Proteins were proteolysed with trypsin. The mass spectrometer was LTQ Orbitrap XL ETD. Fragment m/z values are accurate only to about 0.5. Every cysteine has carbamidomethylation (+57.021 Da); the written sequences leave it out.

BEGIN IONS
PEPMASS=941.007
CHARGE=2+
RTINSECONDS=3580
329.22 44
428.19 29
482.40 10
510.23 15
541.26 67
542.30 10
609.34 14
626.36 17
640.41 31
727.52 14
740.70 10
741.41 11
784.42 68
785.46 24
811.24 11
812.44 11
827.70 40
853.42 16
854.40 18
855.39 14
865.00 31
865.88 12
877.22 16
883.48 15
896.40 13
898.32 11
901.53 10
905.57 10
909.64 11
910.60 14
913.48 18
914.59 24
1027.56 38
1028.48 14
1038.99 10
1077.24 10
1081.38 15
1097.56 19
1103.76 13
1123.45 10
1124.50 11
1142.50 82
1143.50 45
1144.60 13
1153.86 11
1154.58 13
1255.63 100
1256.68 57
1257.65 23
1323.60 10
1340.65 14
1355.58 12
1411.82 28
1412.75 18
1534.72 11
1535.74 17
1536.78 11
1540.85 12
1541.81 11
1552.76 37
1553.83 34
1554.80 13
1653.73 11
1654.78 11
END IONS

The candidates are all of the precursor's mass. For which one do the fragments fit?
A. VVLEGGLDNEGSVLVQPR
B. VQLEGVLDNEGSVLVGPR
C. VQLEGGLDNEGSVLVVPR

Candidate B, VQLEGVLDNEGSVLVGPR. b and y ions that find a matching peak: 2 for A, 20 for B and 5 for C.

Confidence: 99%
Ions assigned: 1255.63 -> y12; 1142.50 -> y11; 784.42 -> y8; 541.26 -> y5; 1256.68 -> y12 M+1; 1143.50 -> y11 M+1; 329.22 -> y3; 827.70 -> y16 2+; 1027.56 -> y10; 1552.76 -> b15; 1553.83 -> b15 M+1; 640.41 -> y6; 428.19 -> y4; 1411.82 -> y14; 785.46 -> y8 M+1; 1097.56 -> b10; 1412.75 -> y14 M+1; 854.40 -> b8; 913.48 -> y9; 1535.74 -> b15-NH3; 626.36 -> b6; 510.23 -> b5-NH3; 727.52 -> y7; 609.34 -> b6-NH3; 1028.48 -> y10 M+1; 1340.65 -> b13; 1154.58 -> b11; 1540.85 -> y15; 1536.78 -> b15-NH3 M+1; 1653.73 -> y16; 1541.81 -> y15 M+1; 1534.72 -> b15-H2O; 1654.78 -> y16 M+1; 1124.50 -> y11-H2O; 1323.60 -> b13-NH3; 542.30 -> y5 M+1